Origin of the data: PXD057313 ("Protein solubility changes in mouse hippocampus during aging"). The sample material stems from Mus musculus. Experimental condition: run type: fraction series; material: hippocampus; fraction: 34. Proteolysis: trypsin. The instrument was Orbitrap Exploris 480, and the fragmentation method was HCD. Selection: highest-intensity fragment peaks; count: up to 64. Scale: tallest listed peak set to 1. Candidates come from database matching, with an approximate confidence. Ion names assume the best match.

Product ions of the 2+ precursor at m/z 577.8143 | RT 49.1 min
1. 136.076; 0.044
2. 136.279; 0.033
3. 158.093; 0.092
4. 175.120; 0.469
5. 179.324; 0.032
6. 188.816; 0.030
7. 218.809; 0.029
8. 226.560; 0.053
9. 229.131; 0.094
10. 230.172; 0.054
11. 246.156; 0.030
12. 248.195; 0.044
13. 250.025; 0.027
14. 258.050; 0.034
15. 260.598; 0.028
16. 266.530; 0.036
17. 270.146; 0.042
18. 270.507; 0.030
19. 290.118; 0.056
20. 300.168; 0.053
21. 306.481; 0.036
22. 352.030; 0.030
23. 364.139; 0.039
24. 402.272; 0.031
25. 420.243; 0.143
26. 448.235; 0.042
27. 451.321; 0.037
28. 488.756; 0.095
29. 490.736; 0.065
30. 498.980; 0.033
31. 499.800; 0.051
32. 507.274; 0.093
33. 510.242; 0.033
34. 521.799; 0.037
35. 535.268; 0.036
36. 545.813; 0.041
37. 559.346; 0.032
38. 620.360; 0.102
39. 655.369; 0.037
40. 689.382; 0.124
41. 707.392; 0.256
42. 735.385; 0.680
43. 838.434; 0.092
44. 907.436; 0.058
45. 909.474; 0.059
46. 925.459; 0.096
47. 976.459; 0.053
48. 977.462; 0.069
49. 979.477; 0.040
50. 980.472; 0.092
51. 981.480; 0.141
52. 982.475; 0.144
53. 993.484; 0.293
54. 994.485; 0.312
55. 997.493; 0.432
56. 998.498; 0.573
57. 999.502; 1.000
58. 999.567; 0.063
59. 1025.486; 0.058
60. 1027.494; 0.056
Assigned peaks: 735.39 = y7, 175.12 = y1, 707.39 = b4, 420.24 = b1, 689.38 = b4-H2O, 620.36 = b3, 229.13 = y2-NH3, 507.27 = b2, 838.43 = b5, 158.09 = y1-NH3, 909.47 = b6, 290.12 = int. SMA, 300.17 = y3-NH3, 448.24 = y4, 535.27 = y5, 246.16 = y2
Assignment: (+304.21)-DSLSMAAR - 99%
PTMs: a TMTpro tag on the N-terminus; Mass error: +4.7 ppm; Bonds covered: 7 of 7; Organism: Mus musculus